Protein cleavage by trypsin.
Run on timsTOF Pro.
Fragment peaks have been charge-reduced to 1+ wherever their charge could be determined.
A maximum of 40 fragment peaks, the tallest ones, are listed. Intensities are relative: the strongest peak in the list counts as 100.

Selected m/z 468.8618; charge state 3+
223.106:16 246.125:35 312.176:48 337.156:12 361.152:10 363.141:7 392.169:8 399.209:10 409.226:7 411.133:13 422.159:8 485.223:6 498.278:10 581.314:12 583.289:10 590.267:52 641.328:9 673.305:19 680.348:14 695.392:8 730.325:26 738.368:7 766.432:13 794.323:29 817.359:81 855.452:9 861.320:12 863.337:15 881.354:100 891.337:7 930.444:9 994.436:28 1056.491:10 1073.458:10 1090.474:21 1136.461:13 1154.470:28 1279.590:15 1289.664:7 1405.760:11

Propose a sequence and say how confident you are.
* SYC[Carbamidomethyl]LSGM[Oxidation]YDHR (high, 99%)

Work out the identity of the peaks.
{"y2": 312.18, "y4": 590.27, "y6": 794.32, "y7": 881.35, "y8": 994.44, "y9": 1154.47, "b3": 411.13, "y5-CH4SO": 673.31, "y6-CH4SO": 730.33, "y7-CH4SO": 817.36, "y7-H2O": 863.34, "y8-CH4SO": 930.44, "y9-CH4SO": 1090.47, "y9-H2O": 1136.46, "a2": 223.11, "internal C[Carbamidomethyl]LS": 361.15}

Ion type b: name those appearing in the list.
b3.

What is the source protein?
Heterogeneous nuclear ribonucleoprotein F (Hnrnpf, Q9Z2X1), residues 265 to 275.